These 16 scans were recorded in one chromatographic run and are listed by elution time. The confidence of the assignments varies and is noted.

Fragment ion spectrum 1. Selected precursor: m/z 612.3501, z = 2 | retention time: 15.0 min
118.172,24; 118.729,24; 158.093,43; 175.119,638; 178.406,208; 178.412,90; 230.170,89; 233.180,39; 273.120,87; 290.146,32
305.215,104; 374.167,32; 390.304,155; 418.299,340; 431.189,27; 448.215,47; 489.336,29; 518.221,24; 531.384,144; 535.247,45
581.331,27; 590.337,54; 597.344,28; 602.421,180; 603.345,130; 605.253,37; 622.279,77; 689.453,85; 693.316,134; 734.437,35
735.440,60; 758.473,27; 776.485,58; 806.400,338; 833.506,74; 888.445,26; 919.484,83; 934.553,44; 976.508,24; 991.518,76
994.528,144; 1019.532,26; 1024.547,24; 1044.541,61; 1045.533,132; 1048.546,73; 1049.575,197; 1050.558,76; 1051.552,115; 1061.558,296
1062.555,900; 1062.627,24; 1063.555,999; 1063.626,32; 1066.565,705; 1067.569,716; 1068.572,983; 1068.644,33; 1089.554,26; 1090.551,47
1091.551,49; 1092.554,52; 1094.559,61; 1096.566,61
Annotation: y1 at 175.119; y2 at 290.146; y4 at 448.215; y5 at 535.247; y6 at 622.279; y7 at 693.316; y8 at 806.400; b1 at 418.299; b2 at 531.384; b3 at 602.421; b4 at 689.453; b5 at 776.485; b6 at 833.506; b7 at 934.553; b8 at 1049.575; y1-NH3 at 158.093; y2-NH3 at 273.120; y3-NH3 at 374.167; y4-NH3 at 431.189; y5-NH3 at 518.221; y6-NH3 at 605.253; b5-H2O at 758.473; a1 at 390.304; prec-H2O²⁺ at 603.345; intact tag at 305.215
Candidate: [TMTpro]-ILASSGTDR - 0.99

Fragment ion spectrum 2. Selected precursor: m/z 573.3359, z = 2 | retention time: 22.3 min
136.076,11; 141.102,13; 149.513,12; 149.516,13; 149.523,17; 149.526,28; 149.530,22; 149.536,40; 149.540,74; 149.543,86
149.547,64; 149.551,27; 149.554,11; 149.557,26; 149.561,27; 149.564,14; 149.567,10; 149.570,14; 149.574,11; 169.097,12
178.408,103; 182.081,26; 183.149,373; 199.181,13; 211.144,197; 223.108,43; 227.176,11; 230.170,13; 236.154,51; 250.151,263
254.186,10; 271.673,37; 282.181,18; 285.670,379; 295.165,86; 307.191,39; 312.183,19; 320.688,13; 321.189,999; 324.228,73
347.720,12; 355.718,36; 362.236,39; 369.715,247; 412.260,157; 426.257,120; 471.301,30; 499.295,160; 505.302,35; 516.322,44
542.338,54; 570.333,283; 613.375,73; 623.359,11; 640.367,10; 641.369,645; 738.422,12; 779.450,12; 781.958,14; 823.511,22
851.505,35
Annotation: y1 at 182.081; y2 at 295.165; y4 at 505.302; b1 at 362.236; b2 at 499.295; b3 at 570.333; b4 at 641.369; b4²⁺ at 321.189; b5 at 738.422; b5²⁺ at 369.715; b6 at 851.505; b6²⁺ at 426.257; b4-H2O at 623.359; b4-H2O²⁺ at 312.183; a2 at 471.301; a3 at 542.338; a4 at 613.375; a6 at 823.511; int(AP-CO) at 141.102; int(AP) at 169.097; int(PI-CO) at 183.149; int(IL-CO) at 199.181; int(PI) at 211.144; int(IL) at 227.176; int(API) at 282.181; int(PIL) at 324.228; imm Y at 136.076
Candidate: [TMTpro]-GHAAPILY - 0.99

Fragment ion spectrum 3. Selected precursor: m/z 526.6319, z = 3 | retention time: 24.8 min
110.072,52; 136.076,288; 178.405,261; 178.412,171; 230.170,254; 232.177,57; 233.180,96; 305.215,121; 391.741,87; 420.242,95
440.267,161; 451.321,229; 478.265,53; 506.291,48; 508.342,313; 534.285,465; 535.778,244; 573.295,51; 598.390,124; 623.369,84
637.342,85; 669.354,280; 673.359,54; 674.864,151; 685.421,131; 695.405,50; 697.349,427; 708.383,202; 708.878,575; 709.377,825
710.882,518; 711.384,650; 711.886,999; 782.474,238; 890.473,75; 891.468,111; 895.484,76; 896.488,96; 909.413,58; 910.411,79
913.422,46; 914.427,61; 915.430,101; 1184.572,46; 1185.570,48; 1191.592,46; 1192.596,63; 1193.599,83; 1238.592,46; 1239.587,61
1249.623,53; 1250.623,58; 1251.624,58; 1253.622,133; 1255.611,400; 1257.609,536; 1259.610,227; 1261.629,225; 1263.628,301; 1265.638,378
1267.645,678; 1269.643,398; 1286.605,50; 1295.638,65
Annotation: y1 at 451.321; y2 at 598.390; y3 at 685.421; y4 at 782.474; y4²⁺ at 391.741; y5²⁺ at 440.267; b1 at 420.242; b2 at 534.285; b3 at 697.349; a2 at 506.291; a3 at 669.354; imm Y at 136.076; intact tag at 305.215
Candidate: [TMTpro]-DNYPPSFK[TMTpro] as its M+2 isotope - 0.99

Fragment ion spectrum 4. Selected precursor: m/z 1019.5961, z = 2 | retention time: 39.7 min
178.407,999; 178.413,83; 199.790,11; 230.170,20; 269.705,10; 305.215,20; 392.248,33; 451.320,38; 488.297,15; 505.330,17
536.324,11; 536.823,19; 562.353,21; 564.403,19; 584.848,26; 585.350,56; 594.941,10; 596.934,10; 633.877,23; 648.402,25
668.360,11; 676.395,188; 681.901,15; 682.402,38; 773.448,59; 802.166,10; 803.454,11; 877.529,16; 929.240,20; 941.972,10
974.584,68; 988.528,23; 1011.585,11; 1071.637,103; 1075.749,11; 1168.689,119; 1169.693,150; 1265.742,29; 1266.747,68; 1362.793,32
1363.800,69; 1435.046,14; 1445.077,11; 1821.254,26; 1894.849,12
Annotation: y1 at 451.320; y2 at 564.403; y5 at 877.529; y6 at 974.584; y7 at 1071.637; y7²⁺ at 536.324; y8 at 1168.689; y8²⁺ at 584.848; y9 at 1265.742; y10 at 1362.793; y10²⁺ at 681.901; b1 at 392.248; b2 at 505.330; b3 at 562.353; b4 at 676.395; b5 at 773.448; a4 at 648.402; intact tag at 305.215; y8 13C at 1169.693
Candidate: [TMTpro]-SLGNPPPPPPSELK[TMTpro] - 0.99

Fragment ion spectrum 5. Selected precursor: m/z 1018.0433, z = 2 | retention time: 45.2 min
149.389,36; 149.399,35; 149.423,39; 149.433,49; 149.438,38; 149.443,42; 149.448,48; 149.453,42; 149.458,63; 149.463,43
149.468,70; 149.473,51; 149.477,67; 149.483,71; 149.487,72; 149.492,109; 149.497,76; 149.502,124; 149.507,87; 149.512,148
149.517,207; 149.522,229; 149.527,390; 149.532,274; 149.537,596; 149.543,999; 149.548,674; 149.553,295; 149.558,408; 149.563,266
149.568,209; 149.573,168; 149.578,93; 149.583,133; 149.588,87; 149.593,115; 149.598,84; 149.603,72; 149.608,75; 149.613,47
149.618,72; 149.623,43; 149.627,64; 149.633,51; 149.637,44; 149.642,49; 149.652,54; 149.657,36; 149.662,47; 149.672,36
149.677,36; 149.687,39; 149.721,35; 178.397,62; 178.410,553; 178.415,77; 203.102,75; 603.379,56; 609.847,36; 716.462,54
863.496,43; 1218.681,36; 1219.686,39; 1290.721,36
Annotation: y2 at 203.102; b3 at 603.379; b4 at 716.462; b5 at 863.496; b8 at 1218.681; b8 13C at 1219.686
Candidate: [TMTpro]-AVQLM[Oxidation]QQVASNGATLPS - 0.30; alternatively another sequence or form - 0.70

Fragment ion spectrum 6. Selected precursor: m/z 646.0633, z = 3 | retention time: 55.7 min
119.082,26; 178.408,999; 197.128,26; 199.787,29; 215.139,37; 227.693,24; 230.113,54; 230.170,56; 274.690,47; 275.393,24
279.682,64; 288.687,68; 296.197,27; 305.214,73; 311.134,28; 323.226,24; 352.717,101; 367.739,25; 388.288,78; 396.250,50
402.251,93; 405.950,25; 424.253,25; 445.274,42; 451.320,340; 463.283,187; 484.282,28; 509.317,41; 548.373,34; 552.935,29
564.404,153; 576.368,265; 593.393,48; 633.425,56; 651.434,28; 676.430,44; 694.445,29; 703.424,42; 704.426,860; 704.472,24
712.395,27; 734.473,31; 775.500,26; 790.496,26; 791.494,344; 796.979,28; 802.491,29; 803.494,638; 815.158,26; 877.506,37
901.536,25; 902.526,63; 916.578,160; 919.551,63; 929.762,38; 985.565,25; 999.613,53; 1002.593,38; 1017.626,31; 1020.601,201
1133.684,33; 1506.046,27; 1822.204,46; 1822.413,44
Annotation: y1 at 451.320; y2 at 564.404; y3 at 651.434; y4 at 734.473; y4²⁺ at 367.739; y5 at 791.494; y5²⁺ at 396.250; y6 at 919.551; y7 at 1020.601; y8 at 1133.684; b2 at 463.283; b3 at 576.368; b4 at 704.426; b5 at 803.494; b6 at 916.578; b7 at 1017.626; y3-H2O at 633.425; y6-H2O at 901.536; y6-NH3 at 902.526; y7-H2O at 1002.593; b2-H2O at 445.274; b7-H2O at 999.613; a3 at 548.373; a4 at 676.430; a5 at 775.500; int(TI-H2O) at 197.128; int(TI) at 215.139; int(TQ) at 230.113; intact tag at 305.214
Candidate: [TMTpro]-GTIQVITQGT[Dehydrated]SLK[TMTpro] - 0.70; alternatively [TMTpro]-GTIQVITQGTS[Dehydrated]LK[TMTpro] - 0.20
The doubt is over which residue is modified.

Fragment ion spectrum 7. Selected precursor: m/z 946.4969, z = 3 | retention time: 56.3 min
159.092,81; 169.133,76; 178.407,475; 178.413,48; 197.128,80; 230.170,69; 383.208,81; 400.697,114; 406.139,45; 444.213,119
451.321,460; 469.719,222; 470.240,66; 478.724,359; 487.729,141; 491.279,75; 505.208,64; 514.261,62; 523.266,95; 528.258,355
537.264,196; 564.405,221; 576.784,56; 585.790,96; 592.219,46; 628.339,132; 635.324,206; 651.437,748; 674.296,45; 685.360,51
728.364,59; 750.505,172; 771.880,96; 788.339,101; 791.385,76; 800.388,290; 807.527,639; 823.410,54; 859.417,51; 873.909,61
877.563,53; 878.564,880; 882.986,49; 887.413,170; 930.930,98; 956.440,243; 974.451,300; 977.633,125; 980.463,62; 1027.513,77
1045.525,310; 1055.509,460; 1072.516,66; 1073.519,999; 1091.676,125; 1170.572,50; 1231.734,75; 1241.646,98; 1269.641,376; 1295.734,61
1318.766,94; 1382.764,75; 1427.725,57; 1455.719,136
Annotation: y1 at 451.321; y2 at 564.405; y3 at 651.437; y4 at 750.505; y5 at 807.527; y6 at 878.564; y7 at 977.633; y8 at 1091.676; y10 at 1295.734; y11 at 1382.764; y14²⁺ at 882.986; b2 at 491.279; b3 at 628.339; b4 at 685.360; b5 at 800.388; b5²⁺ at 400.697; b6 at 887.413; b6²⁺ at 444.213; b7 at 974.451; b7²⁺ at 487.729; b8 at 1073.519; b8²⁺ at 537.264; b9 at 1170.572; b9²⁺ at 585.790; b10 at 1269.641; b10²⁺ at 635.324; b11 at 1455.719; b11²⁺ at 728.364; b12²⁺ at 771.880; b14²⁺ at 873.909; b15²⁺ at 930.930; b16²⁺ at 980.463; y10-CH4SO at 1231.734; y11-CH4SO at 1318.766; b7-H2O at 956.440; b7-H2O²⁺ at 478.724; b8-H2O at 1055.509; b8-H2O²⁺ at 528.258; b9-H2O²⁺ at 576.784; b13-H2O²⁺ at 791.385; a8 at 1045.525; a10 at 1241.646; a11 at 1427.725; int(VP-CO) at 169.133; int(VP) at 197.128; int(PVW) at 383.208; int(SGM[Oxidation]N) at 406.139; int(PVWS) at 470.240; int(PVWSGM[Oxidation]) at 674.296; imm W at 159.092
Candidate: [TMTpro]-GEHGDSSVPVWSGM[Oxidation]NVAGVSLK[TMTpro] - 0.99

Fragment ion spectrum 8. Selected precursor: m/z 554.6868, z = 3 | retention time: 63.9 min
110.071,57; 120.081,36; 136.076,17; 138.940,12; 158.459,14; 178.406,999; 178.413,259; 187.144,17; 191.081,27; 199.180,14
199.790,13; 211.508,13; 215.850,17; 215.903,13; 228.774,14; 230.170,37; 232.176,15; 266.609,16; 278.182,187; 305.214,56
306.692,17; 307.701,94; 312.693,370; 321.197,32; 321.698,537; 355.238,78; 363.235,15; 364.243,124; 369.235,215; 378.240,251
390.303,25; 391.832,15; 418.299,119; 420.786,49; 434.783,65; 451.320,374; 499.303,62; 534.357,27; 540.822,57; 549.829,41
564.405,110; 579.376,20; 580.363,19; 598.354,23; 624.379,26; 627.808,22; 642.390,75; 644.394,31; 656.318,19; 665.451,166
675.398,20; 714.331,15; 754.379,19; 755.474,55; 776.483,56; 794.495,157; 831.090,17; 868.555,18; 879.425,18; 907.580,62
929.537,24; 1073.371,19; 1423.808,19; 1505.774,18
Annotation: y1 at 451.320; y2 at 564.405; y3 at 665.451; y4 at 794.495; y5 at 907.580; b1 at 418.299; b2²⁺ at 278.182; b3 at 642.390; b3²⁺ at 321.698; b4 at 755.474; b4²⁺ at 378.240; b5 at 868.555; b5²⁺ at 434.783; b6²⁺ at 499.303; b7²⁺ at 549.829; y4-H2O at 776.483; b3-H2O at 624.379; b3-H2O²⁺ at 312.693; b4-H2O²⁺ at 369.235; b7-H2O²⁺ at 540.822; a1 at 390.303; imm H at 110.071; intact tag at 305.214
Candidate: [TMTpro]-IHSLIETLK[TMTpro] - 0.99

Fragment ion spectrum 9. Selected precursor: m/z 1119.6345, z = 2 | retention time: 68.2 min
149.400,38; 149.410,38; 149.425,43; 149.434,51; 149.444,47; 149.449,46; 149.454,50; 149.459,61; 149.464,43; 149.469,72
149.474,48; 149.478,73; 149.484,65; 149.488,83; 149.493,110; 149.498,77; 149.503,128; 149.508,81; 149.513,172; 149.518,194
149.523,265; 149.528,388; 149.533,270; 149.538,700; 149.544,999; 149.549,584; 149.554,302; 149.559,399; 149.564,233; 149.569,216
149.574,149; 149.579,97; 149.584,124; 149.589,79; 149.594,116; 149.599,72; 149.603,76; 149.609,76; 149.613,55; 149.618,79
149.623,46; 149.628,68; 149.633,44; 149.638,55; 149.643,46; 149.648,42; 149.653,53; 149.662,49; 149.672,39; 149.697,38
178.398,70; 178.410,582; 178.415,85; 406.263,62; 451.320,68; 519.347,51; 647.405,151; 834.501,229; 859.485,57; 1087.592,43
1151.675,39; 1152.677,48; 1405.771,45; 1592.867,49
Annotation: y1 at 451.320; y6 at 834.501; y9 at 1151.675; b1 at 406.263; b2 at 519.347; b3 at 647.405; b5 at 859.485; b7 at 1087.592; y9 13C at 1152.677
Candidate: [TMTpro]-TIQPDLN[Deamidated]GFIPGSAAK[TMTpro] - 0.60; alternatively another sequence or form - 0.40

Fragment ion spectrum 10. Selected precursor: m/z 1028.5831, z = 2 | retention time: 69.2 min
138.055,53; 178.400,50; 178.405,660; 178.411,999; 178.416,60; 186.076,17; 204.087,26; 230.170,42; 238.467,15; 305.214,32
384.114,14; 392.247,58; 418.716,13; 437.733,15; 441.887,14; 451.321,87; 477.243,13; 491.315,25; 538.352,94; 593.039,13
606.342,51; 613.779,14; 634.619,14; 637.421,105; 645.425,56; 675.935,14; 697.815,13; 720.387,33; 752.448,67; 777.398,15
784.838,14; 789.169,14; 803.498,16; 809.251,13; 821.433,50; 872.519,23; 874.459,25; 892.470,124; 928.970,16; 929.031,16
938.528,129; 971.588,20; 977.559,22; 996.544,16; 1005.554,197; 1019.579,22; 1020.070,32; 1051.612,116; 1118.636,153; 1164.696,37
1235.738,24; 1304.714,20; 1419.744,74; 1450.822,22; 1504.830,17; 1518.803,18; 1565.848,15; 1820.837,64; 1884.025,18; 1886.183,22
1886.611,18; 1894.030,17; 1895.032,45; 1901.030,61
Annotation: y1 at 451.321; y2 at 538.352; y3 at 637.421; y4 at 752.448; y5 at 938.528; y6 at 1051.612; y7 at 1164.696; y8 at 1235.738; y10 at 1450.822; y11 at 1565.848; b1 at 392.247; b2 at 491.315; b3 at 606.342; b4 at 720.387; b5 at 821.433; b6 at 892.470; b7 at 1005.554; b8 at 1118.636; b9 at 1304.714; b10 at 1419.744; b11 at 1518.803; b6-H2O at 874.459; a7 at 977.559; prec-H2O²⁺ at 1019.579; prec-NH3²⁺ at 1020.070; intact tag at 305.214
Candidate: [TMTpro]-SVDNTAIIWDVSK[TMTpro] - 0.99

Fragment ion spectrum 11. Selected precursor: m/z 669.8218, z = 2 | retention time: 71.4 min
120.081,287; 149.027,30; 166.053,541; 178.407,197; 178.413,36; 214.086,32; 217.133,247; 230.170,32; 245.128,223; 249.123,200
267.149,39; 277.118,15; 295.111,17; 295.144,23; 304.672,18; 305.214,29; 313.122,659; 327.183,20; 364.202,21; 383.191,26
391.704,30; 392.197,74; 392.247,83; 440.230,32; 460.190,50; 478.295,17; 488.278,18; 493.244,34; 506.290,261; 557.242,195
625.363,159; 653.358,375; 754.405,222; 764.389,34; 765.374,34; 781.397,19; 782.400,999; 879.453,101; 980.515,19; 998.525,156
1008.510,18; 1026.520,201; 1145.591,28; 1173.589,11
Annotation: y1 at 166.053; y2 at 313.122; y3 at 460.190; y4 at 557.242; b1 at 392.247; b2 at 506.290; b3 at 653.358; b4 at 782.400; b5 at 879.453; b6 at 1026.520; b7 at 1173.589; y2-CH4SO at 249.123; y2-H2O at 295.111; y4-CH4SO at 493.244; b2-H2O at 488.278; b4-H2O at 764.389; b4-NH3 at 765.374; b6-H2O at 1008.510; a2 at 478.295; a3 at 625.363; a4 at 754.405; a6 at 998.525; a7 at 1145.591; int(PF-CO) at 217.133; int(PF) at 245.128; int(FF-CO) at 267.149; int(FE) at 277.118; int(FF) at 295.144; int(PFF) at 392.197; imm F at 120.081; intact tag at 305.214
Candidate: [TMTpro]-SNFEPFFM[Oxidation] - 0.99

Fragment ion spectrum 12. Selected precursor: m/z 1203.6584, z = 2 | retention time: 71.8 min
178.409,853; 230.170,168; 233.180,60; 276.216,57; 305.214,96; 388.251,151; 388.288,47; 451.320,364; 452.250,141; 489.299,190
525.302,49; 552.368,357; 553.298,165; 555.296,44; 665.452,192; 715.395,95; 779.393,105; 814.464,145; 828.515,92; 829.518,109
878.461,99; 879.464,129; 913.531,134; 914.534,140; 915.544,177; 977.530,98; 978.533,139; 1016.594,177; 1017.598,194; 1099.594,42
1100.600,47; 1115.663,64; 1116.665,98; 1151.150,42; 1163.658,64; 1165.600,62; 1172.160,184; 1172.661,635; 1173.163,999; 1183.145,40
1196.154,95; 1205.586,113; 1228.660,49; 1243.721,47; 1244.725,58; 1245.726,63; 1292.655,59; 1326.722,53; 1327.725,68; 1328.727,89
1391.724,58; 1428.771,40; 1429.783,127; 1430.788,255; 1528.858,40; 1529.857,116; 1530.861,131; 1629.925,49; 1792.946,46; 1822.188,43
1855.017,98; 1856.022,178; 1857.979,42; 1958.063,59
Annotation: y1 at 451.320; y2 at 552.368; y3 at 665.452; y4 at 828.515; y5 at 915.544; y6 at 1016.594; y7 at 1115.663; y8 at 1243.721; y10 at 1429.783; y10²⁺ at 715.395; y11 at 1528.858; y12²⁺ at 814.464; b1 at 452.250; b2 at 553.298; b4 at 779.393; b5 at 878.461; b6 at 977.530; b2-CH4SO at 489.299; b6-CH4SO at 913.531; b8-CH4SO at 1099.594; b10-CH4SO at 1326.722; a2 at 525.302; intact tag at 305.214; b6-CH4SO 13C at 914.534; y6 13C at 1017.598; b8-CH4SO 13C at 1100.600; y8 13C at 1244.725; y8 13C2 at 1245.726; b10-CH4SO 13C at 1327.725; b10-CH4SO 13C2 at 1328.727
Candidate: [TMTpro]-M[Oxidation]TPEVVGEQVTSYLTK[TMTpro] - 0.99

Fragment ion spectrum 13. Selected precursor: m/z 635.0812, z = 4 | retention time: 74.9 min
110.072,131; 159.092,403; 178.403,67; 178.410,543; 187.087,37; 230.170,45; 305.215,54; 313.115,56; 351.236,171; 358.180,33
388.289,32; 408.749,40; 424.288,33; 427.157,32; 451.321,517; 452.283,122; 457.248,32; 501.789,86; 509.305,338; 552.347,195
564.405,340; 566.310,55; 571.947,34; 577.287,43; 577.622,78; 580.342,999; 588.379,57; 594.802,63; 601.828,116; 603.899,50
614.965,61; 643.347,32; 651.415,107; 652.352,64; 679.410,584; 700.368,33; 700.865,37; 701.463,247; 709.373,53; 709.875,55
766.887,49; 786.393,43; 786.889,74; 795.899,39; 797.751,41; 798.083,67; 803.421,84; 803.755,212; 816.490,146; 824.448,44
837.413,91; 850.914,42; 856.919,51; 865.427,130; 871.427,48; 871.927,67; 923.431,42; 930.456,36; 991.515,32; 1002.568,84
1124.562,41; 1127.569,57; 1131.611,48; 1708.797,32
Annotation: y1 at 451.321; y2 at 564.405; y3 at 701.463; y3²⁺ at 351.236; y4 at 816.490; y4²⁺ at 408.749; y5 at 1002.568; y5²⁺ at 501.789; y6 at 1131.611; y6²⁺ at 566.310; y7²⁺ at 601.828; y8²⁺ at 652.352; y9²⁺ at 709.373; y11²⁺ at 786.393; b1 at 452.283; b2 at 509.305; b3 at 580.342; b4 at 679.410; y8-H2O²⁺ at 643.347; y9-H2O²⁺ at 700.368; y9-NH3²⁺ at 700.865; a1 at 424.288; a3 at 552.347; a4 at 651.415; int(D[Dehydrated]NT) at 313.115; imm H at 110.072; imm W at 159.092; intact tag at 305.215; y9²⁺ 13C at 709.875; y11²⁺ 13C at 786.889
Candidate: [TMTpro]-FGAVWTGD[Dehydrated]NTAEWDHLK[TMTpro] - 0.40; alternatively [TMTpro]-FGAVWT[Dehydrated]GDNTAEWDHLK[TMTpro] - 0.20; alternatively [TMTpro]-FGAVWTGDNT[Dehydrated]AEWDHLK[TMTpro] - 0.20; alternatively another sequence or form - 0.20
The doubt is over which residue is modified.

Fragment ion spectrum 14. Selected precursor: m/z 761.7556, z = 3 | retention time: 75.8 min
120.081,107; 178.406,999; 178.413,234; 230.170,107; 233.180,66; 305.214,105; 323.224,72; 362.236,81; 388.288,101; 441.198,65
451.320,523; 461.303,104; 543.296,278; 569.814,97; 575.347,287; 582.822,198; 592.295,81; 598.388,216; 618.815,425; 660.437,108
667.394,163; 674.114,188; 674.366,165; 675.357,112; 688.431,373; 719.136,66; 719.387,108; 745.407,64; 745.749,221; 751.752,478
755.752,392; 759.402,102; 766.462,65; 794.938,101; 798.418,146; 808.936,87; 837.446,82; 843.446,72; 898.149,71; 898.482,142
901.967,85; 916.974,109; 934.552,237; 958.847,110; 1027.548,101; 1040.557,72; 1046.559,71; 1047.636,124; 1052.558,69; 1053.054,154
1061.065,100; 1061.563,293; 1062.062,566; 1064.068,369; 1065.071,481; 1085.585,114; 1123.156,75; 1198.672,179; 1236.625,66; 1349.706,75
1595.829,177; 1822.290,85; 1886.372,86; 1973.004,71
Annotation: y1 at 451.320; y3 at 667.394; y4 at 766.462; y6 at 934.552; y7 at 1047.636; y13 at 1595.829; y13²⁺ at 798.418; b1 at 362.236; b2 at 461.303; b3 at 575.347; b4 at 688.431; b10 at 1236.625; b11 at 1349.706; y8-NH3²⁺ at 592.295; a4 at 660.437; prec-H2O³⁺ at 755.752; intact tag at 305.214
Candidate: [TMTpro]-GVNLPGAAVDLPAVSEK[TMTpro] + a calcium ion in place of two protons (+37.947 Da) (site open) - 0.90

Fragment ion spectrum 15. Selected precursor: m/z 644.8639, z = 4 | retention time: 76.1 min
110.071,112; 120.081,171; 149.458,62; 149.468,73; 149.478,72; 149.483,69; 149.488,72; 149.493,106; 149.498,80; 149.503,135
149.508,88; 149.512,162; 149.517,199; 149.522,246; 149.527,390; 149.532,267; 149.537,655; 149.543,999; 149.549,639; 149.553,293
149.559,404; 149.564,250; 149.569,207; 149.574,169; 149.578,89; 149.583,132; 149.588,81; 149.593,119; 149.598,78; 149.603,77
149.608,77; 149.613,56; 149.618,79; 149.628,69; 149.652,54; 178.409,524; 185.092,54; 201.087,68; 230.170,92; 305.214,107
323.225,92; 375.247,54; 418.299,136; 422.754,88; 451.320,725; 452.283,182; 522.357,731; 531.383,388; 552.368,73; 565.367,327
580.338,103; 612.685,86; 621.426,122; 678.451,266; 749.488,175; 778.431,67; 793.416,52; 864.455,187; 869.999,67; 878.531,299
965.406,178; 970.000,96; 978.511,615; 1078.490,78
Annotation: y1 at 451.320; y2 at 522.357; y3 at 621.426; y12²⁺ at 793.416; b1 at 452.283; b2 at 565.367; b3 at 678.451; b4 at 749.488; b5 at 878.531; b11²⁺ at 778.431; b13²⁺ at 864.455; b15²⁺ at 978.511; b15-NH3²⁺ at 970.000; imm H at 110.071; imm F at 120.081; intact tag at 305.214
Candidate: [TMTpro]-FIIAEIGQNHQGDLDVAK[TMTpro] - 0.99

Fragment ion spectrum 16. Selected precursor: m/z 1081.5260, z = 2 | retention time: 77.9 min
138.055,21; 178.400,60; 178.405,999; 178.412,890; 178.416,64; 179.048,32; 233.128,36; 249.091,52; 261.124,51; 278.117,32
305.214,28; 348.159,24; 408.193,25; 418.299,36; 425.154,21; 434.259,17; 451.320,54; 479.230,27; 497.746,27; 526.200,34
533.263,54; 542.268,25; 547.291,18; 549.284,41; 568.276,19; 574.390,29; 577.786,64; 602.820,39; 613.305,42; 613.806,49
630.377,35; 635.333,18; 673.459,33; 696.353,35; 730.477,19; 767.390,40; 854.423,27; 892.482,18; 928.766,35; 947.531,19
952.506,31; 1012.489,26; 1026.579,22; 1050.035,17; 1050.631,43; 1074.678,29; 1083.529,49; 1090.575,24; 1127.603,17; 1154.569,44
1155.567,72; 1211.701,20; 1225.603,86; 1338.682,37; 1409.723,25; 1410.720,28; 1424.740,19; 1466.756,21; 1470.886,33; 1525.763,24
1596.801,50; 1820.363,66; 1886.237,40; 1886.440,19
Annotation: y1 at 179.048; y2 at 278.117; y3 at 425.154; y4 at 526.200; b1 at 434.259; b2 at 549.284; b3 at 696.353; b4 at 767.390; b5 at 854.423; b7 at 1012.489; b8 at 1083.529; b9 at 1154.569; b10 at 1225.603; b11 at 1338.682; b12 at 1409.723; b13 at 1466.756; intact tag at 305.214; b12 13C at 1410.720
Candidate: [TMTpro]-EDFASGTAAALAGGITM[Oxidation]VC[Carbamidomethyl] - 0.90

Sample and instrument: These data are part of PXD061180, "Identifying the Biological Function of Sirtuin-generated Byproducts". The sample is from Homo sapiens. The study asks whether O-acetyl-ADP-ribose, a byproduct of sirtuin deacetylation, and related metabolites bind proteins. HCT116 cell lysates were treated with water or each metabolite, heated over a temperature gradient, and the soluble proteome was quantified in one TMTpro multiplex using a proteome integral solubility (PISA) assay. The runs are basic reversed-phase fractions of that single multiplex. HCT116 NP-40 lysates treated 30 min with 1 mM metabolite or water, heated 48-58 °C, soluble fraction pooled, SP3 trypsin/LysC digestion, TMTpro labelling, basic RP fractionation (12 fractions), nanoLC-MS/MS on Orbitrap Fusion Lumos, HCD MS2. Sample details: strain: HCT116; material: cell lysate; extract: soluble fraction after 48-58 °C heat gradient; multiplexed treatments: water control, O-acetyl-ADP-ribose, ADP-ribose, nicotinamide, NAD, AMP (1 mM each). Cleaved with trypsin. MS/MS on Orbitrap Fusion Lumos, fragmentation by HCD.